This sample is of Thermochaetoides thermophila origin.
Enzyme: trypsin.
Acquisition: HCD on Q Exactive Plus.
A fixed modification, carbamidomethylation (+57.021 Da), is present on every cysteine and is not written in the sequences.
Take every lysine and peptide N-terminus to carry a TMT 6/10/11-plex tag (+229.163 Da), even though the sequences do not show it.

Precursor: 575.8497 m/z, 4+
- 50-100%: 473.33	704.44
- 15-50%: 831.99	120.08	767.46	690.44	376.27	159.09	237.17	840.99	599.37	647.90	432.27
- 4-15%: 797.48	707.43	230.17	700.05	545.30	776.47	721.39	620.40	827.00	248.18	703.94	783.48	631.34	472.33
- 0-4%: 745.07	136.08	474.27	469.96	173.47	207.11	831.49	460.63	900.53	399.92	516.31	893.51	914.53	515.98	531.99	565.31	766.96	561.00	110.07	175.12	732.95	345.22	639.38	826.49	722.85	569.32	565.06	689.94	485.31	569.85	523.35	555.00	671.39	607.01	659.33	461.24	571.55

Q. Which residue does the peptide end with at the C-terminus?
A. K (lysine).

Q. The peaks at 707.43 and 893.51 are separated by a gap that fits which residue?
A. The match is tryptophan (W): gap 186.08, residue mass 186.08.

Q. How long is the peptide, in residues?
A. It has 13 residues.

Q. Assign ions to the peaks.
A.
  376.27 y1 +K
  473.33 y2 +P
  237.17 y2(2+)
  620.40 y3 +F
  707.43 y4 +S
  893.51 y5 +W
  485.31 b4(2+)
  599.37 b6(2+) +VE
  399.92 b6(3+)
  647.90 b7(2+) +P
  432.27 b7(3+)
  704.44 b8(2+) +I
  469.96 b8(3+)
  797.48 b9(2+) +W
  531.99 b9(3+)
  840.99 b10(2+) +S
  561.00 b10(3+)
  914.53 b11(2+) +F
  639.38 b7-NH3(2+)
  831.99 b10-H2O(2+)
  767.46 p(3+)
  120.08 immonium F
  159.09 immonium W
  230.17 intact tag

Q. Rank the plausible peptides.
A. KRPEVEPIWSFPK
Match probability: 0.99
Close rivals: none in contention

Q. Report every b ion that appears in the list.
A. b4, b6, b7, b8, b9, b10 and b11.

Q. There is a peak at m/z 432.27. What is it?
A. m/z 432.27 corresponds to b7(3+), i.e. the first 7 residues (KRPEVEP), charge 3+.

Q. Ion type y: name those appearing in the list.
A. y1, y2, y3, y4 and y5.

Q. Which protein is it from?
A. mevalonate kinase (CTHT_0065480, G0SG90, Chaetomium thermophilum), residues 386 to 398.